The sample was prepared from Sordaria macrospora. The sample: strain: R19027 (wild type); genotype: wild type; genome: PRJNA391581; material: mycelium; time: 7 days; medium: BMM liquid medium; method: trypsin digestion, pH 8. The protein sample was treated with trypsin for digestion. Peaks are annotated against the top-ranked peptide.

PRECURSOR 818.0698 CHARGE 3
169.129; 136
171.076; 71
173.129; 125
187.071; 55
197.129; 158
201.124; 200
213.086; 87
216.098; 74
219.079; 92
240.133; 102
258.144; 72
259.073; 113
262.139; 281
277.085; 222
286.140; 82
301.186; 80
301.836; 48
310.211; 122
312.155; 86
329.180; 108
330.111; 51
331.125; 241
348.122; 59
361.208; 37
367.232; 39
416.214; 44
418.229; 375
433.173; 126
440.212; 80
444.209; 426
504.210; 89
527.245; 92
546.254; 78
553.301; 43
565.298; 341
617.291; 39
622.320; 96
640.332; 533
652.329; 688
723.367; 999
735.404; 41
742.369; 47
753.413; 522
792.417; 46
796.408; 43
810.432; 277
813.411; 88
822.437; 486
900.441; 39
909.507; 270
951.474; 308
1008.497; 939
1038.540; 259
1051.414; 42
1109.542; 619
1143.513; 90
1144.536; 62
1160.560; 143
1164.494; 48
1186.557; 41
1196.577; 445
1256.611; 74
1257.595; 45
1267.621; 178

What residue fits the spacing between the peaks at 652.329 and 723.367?
The difference is 71.038, which corresponds to alanine (A), residue mass 71.037.

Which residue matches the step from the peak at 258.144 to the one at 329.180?
Observed 71.036, residue mass 71.037, matched to alanine (A).

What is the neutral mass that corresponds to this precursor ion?
Mass (neutral) 2451.188 Da, computed as (m/z − 1.00728) × 3.

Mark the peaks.
y2 +DK 262.139
y3 +V 361.208
y4 +G 418.229
y5 +F 565.298
y6 +S 652.329
y7 +A 723.367
y8 +V 822.437
y9 +E 951.474
y10 +G 1008.497
y11 +T 1109.542
y12 +S 1196.577
y13 +A 1267.621
b2 +LS 201.124
b3 +G 258.144
b4 +A 329.180
b5 +D 444.209
b7 +PV 640.332
b8 +L 753.413
b9 +G 810.432
b10 +V 909.507
b11 +E 1038.540
b13 +M(+15.99)A 1256.611
b3-H2O 240.133
b7-H2O 622.320
b8-H2O 735.404
b9-H2O 792.417
a2 173.129
a4 301.186
a5 416.214
int AD 187.071
int PV 197.129
int DP 213.086
int SGA 216.098
int M(+15.99)A 219.079
int EM(+15.99)-H2O 259.073
int EM(+15.99) 277.085
int GVE 286.140
int PVL 310.211
int DPV 312.155
int EM(+15.99)A-H2O 330.111
int SGAD 331.125
int EM(+15.99)A 348.122
int PVLG 367.232
int GVEM(+15.99) 433.173

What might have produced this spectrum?
LSGADPVLGVEM(+15.99)ASTGEVASFGVDK
Certainty: firm